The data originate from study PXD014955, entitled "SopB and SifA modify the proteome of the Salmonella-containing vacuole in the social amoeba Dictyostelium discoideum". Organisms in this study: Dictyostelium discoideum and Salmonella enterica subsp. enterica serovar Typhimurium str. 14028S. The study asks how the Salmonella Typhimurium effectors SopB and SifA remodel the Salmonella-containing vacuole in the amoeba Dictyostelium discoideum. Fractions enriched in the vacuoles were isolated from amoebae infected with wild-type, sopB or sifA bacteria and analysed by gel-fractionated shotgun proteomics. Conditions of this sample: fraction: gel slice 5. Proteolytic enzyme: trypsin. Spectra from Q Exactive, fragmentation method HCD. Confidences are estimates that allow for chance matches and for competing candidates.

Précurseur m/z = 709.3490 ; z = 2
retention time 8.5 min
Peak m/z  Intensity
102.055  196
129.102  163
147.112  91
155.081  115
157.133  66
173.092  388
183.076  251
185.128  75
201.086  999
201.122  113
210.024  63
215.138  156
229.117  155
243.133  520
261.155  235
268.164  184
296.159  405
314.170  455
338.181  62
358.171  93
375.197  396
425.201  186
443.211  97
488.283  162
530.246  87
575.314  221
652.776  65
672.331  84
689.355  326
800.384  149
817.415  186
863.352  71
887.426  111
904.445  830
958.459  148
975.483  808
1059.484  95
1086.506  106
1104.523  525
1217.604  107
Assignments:
147.112	y1 +K
261.155	y2 +N
375.197	y3 +N
488.283	y4 +L
575.314	y5 +S
689.355	y6 +N
817.415	y7 +Q
904.445	y8 +S
975.483	y9 +A
1104.523	y10 +E
1217.604	y11 +L
201.086	b2 +EA
314.170	b3 +L
443.211	b4 +E
129.102	y1-H2O
358.171	y3-NH3
672.331	y6-NH3
800.384	y7-NH3
887.426	y8-NH3
958.459	y9-NH3
1086.506	y10-H2O
183.076	b2-H2O
296.159	b3-H2O
425.201	b4-H2O
102.055	a1
173.092	a2
157.133	int(AL-CO)
185.128	int(AL)
201.122	int(SL)
215.138	int(LE-CO)
243.133	int(LE)
Likeliest peptide: EALEASQNSLNNK
P(correct): 99%
Modified residues: none; Formula: C57H96N18O24; Precursor error: -0.7 ppm; Cleavages seen: 11 of 12; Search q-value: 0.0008; Neutral mass: 1416.683 Da; Order taken from the database: E1-A2